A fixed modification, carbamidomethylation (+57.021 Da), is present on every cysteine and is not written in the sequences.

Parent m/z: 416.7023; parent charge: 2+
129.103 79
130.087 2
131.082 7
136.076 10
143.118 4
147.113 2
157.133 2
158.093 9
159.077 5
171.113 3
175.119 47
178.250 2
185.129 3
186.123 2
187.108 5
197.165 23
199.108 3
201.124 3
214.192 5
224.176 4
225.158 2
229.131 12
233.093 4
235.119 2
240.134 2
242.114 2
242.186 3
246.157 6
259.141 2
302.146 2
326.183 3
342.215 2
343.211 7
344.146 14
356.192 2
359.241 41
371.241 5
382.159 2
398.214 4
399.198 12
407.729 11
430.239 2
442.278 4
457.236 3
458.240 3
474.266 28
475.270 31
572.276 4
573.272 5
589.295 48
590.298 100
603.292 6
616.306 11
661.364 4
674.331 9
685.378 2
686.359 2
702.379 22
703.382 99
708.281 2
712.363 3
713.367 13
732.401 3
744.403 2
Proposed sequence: SAAEMPAR
Probability correct: 0.90
Mods: none | Formula: C33H57N11O12S | Theoretical neutral mass: 831.3909 Da | Precursor mass error: -1.0 ppm | Bond coverage: 5 of 7 | Residues the ladder does not order: S1-A2, E4-M5
Peak identities: 131.082 [a(2)] | 158.093 [y(1)-NH3] | 159.077 [b(2)] | 175.119 [y(1)] | 229.131 [y(2)-NH3] | 246.157 [y(2)] | 326.183 [y(3)-NH3] | 343.211 [y(3)] | 603.292 [y(5)] | 674.331 [y(6)]
Apparently also in the isolation window: KIDDIAR, charge 2, m/z 415.74; its peaks: 242.186 [b(2)] | 359.241 [y(3)] | 474.266 [y(4)] | 589.295 [y(5)] | 702.379 [y(6)]

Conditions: Origin (species): Moorella thermoacetica ATCC 39073. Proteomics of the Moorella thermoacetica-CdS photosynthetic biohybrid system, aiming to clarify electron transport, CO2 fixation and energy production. Recorded for this sample: strain: ATCC 39073. Enzyme: trypsin. Note that the data were acquired on Orbitrap Fusion Lumos with HCD fragmentation.